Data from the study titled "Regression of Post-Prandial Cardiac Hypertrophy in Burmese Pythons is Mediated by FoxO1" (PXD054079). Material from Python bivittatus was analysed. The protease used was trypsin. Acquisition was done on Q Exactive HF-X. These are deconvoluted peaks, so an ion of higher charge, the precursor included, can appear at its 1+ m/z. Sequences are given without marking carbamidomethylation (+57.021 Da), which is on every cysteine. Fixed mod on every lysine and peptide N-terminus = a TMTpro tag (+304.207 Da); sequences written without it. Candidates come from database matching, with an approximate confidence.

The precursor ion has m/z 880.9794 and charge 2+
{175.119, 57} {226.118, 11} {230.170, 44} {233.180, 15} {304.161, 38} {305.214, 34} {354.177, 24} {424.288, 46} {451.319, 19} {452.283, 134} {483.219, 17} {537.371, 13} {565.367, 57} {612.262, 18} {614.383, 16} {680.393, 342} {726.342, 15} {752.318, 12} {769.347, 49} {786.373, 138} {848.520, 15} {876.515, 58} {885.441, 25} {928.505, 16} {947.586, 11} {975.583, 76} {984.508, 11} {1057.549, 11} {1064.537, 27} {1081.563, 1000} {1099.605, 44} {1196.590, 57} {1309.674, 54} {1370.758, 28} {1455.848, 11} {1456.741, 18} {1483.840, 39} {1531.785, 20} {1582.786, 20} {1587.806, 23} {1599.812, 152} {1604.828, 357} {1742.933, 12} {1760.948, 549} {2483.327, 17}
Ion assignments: 175.119 = y1, 304.161 = y2, 786.373 = y6, 885.441 = y7, 984.508 = y8, 1081.563 = y9, 1196.590 = y10, 1309.674 = y11, 452.283 = b1, 565.367 = b2, 680.393 = b3, 876.515 = b5, 975.583 = b6, 769.347 = y6-NH3, 1064.537 = y9-NH3, 424.288 = a1, 537.371 = a2, 848.520 = a5, 947.586 = a6, 1760.948 = precursor, 226.118 = internal PQ, 354.177 = internal PQQ, 483.219 = internal PQQE, 612.262 = internal PQQEE, 305.214 = tag ion
Sequences that fit:
1. FIDPVVPQQEER, probability 99%
PTMs: only the fixed ones
Chemical formula: C73[13C]7H126N18[15N]2O24
Precursor error: +0.7 ppm
Backbone bonds with an ion: 8 of 11
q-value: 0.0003
Protein: LOW QUALITY PROTEIN: coiled-coil domain-containing protein 141 (CCDC141, A0A9F2N2T5)
Taxon: Python bivittatus
Observed mass: 1759.944 Da